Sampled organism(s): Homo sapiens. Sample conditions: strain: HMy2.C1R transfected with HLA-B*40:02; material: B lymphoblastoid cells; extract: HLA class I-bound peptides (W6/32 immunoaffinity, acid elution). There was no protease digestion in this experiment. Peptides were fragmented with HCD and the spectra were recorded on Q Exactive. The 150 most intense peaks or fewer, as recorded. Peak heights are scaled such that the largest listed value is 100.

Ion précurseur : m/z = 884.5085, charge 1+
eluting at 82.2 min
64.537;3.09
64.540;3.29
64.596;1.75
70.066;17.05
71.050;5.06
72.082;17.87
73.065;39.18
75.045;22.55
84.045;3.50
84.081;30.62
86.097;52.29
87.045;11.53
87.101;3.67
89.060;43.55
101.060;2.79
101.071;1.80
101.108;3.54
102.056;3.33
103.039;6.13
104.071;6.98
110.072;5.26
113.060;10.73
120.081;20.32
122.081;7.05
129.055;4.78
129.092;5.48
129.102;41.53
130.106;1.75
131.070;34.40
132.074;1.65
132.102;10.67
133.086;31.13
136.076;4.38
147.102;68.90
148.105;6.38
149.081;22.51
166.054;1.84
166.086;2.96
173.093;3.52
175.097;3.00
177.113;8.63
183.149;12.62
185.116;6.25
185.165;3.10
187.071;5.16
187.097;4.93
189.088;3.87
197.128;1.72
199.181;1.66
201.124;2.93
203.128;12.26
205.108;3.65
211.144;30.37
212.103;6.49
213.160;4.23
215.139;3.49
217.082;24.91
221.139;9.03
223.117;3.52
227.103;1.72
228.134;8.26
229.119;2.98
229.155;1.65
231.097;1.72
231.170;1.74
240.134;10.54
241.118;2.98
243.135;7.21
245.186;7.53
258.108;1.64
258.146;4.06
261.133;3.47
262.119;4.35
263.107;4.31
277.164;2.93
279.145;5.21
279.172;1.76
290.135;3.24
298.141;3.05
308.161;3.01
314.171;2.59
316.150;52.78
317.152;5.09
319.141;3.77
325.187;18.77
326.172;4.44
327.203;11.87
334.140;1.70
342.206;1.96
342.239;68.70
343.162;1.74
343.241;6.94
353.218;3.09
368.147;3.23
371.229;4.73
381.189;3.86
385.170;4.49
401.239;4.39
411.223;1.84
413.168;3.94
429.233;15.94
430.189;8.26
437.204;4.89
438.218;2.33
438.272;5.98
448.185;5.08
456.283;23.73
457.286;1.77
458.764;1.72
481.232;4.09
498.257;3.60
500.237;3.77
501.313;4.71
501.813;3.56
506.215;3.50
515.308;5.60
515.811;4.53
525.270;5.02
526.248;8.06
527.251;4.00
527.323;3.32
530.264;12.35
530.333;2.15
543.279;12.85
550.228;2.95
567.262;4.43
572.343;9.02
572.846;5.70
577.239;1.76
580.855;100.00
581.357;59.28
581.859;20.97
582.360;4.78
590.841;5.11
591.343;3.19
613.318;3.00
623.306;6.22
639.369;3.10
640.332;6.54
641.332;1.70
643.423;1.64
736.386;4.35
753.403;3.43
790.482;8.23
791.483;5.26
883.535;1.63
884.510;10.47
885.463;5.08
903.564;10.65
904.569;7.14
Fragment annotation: imm. P = 70.066, imm. V = 72.082, imm. E-H2O = 84.045, imm. L/I = 86.097, imm. L/I isotope = 87.101, imm. E = 102.056, y1+ = 132.102, a2+ = 189.088, b2+ = 217.082, y2+ = 245.186, b3+ = 316.150, b3+ isotope = 317.152, internal-INP = 325.187, internal-VIN = 327.203, y3+ = 342.239, y3+ isotope = 343.241, a4+ = 401.239, b4-H2O+ = 411.223, b4+ = 429.233, y4-H2O+ = 438.272, y4+ = 456.283, y4+ isotope = 457.286, b5-H2O+ = 525.270, b5-NH3+ = 526.248, b5-NH3+ isotope = 527.251, b5+ = 543.279, b6-NH3+ = 623.306, b6+ = 640.332, b6+ isotope = 641.332, b7-NH3+ = 736.386, precursor+ = 884.510
ID: SEVINPLI
Confidence in the match: near certain
Mods: none; Chemical formula: C40H69N9O13; Bond coverage: 6 of 7; Protein: EP300-interacting inhibitor of differentiation 2 (EID2, Q8N6I1); Residues: 217-224; Species: Homo sapiens; Residues the ladder does not order: S1-E2